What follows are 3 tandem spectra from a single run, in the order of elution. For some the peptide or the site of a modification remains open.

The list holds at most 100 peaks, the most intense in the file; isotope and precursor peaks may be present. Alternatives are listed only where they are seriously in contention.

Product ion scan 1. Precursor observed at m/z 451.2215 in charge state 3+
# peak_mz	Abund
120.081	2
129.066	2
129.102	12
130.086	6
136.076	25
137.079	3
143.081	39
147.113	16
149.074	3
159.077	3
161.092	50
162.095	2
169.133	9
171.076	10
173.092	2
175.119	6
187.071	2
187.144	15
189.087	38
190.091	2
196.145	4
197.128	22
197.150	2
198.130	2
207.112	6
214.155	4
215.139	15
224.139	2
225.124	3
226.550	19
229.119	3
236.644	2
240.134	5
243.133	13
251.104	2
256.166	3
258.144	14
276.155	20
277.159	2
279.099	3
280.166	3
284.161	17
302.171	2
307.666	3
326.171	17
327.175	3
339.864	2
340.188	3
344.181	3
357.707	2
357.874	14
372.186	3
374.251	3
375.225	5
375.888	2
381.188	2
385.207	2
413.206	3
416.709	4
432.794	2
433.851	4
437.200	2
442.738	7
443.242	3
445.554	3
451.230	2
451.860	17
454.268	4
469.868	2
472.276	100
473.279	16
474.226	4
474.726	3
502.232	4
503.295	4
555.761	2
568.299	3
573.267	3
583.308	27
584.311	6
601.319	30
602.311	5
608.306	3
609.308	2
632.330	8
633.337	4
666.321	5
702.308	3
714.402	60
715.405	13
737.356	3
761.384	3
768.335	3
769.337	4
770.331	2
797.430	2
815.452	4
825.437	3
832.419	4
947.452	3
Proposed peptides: {"QLYDAEEEAKR": "90%"}
Calculated mass: 1350.6416 Da
Matched intensity: 12%
Order not shown by the fragments: Q1-L2, A9-K10
Fragment assignments: 175.119 = y1 | 374.251 = y3 | 503.295 = y4 | 632.330 = y5 | 761.384 = y6 | 381.188 = y6^2+ | 832.419 = y7 | 416.709 = y7^2+ | 947.452 = y8 | 474.226 = y8^2+ | 555.761 = y9^2+ | 307.666 = y5-18^2+ | 372.186 = y6-18^2+ | 224.139 = b2-18 | 225.124 = b2-17 | 502.232 = b4-18 | 573.267 = b5-18 | 702.308 = b6-18 | 214.155 = a2 | 445.554 = prec-17^3+ | 136.076 = immonium Y | 137.079 = immonium Y isotope | 474.726 = y8^2+ isotope | 633.337 = y5 isotope

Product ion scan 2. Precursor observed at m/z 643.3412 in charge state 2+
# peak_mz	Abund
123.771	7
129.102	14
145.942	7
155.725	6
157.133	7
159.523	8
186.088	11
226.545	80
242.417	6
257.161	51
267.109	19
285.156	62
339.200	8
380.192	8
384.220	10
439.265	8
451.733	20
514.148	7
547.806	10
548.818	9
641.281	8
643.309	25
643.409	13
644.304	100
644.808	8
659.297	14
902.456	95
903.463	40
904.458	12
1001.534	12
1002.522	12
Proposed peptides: {"AGGVVPSSTGSAAPK": "60%", "anything else": "40%"}
Fragment assignments: 902.456 = y10 | 451.733 = y10^2+ | 1001.534 = y11 | 186.088 = b3 | 285.156 = b4 | 384.220 = b5 | 129.102 = y1-18 | 257.161 = a4 | 903.463 = y10 isotope

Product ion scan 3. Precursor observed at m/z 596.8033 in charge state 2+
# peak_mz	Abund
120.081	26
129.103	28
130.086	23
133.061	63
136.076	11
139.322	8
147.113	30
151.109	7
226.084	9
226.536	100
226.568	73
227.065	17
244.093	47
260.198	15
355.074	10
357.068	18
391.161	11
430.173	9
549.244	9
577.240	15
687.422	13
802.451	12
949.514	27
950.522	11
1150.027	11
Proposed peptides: {"DQFDQWILK": "99%"}
Calculated mass: 1191.5924 Da
Matched intensity: 49%
Order not shown by the fragments: D1-Q2, Q5-I7
Fragment assignments: 147.113 = y1 | 260.198 = y2 | 687.422 = y5 | 802.451 = y6 | 949.514 = y7 | 244.093 = b2 | 391.161 = b3 | 129.103 = y1-18 | 130.086 = y1-17 | 226.084 = b2-18 | 227.065 = b2-17 | 430.173 = DQW internal | 577.240 = FDQW internal | 120.081 = immonium F | 950.522 = y7 isotope

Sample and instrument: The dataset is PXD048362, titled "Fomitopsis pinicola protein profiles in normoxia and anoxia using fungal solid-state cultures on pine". Taxon: Fomitopsis pinicola. The peptides come from proteins digested with trypsin. Note that the instrument was Orbitrap Exploris 480.